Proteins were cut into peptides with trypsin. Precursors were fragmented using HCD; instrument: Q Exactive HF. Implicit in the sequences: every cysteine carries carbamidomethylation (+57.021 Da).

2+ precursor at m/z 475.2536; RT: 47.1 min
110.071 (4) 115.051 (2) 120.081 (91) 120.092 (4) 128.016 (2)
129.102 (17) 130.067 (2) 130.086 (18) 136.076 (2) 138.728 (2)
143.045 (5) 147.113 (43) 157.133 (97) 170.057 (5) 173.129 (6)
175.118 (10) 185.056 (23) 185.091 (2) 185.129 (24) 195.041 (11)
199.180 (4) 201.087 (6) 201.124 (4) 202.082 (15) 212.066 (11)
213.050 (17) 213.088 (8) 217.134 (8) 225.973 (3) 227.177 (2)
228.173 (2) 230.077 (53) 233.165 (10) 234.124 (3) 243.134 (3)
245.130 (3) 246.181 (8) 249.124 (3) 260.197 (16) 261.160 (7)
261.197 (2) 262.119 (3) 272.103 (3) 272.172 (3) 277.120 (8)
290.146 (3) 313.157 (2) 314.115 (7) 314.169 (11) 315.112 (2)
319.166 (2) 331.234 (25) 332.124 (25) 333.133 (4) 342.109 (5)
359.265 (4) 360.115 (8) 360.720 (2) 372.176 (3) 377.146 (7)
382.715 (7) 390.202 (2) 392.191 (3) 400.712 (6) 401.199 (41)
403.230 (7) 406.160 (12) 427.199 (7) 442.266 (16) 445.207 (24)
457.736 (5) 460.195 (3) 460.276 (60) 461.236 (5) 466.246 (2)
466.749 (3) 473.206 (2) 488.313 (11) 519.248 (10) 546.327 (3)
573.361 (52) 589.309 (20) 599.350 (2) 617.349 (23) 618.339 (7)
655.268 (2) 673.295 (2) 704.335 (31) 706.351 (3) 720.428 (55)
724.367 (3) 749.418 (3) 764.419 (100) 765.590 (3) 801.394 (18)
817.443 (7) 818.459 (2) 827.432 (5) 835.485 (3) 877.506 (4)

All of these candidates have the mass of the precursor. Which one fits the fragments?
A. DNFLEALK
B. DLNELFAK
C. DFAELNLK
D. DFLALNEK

Answer: A
Per candidate, the matched b and y ions number 9 for A, 1 for B, 2 for C and 2 for D.

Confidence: near certain
Peak assignments: 120.081 imm F | 460.276 y4 | 720.428 y6 | 230.077 b2 | 573.361 y5 | 147.113 y1 | 331.234 y3 | 130.086 y1-NH3 | 129.102 y1-H2O | 213.050 b2-NH3 | 442.266 y4-H2O | 260.197 y2 | 202.082 a2 | 314.169 internal LEA | 212.066 b2-H2O | 377.146 b3 | 817.443 y7-NH3 | 390.202 internal FLE | 473.206 b4-NH3 | 360.720 y6++ | 466.246 prec-H2O++
Likely also present: FPDWLDR/2 at m/z 474.73, with 175.118 y1 | 245.130 b2 | 290.146 y2 | 403.230 y3 | 589.309 y4 | 704.335 y5 | 801.394 y6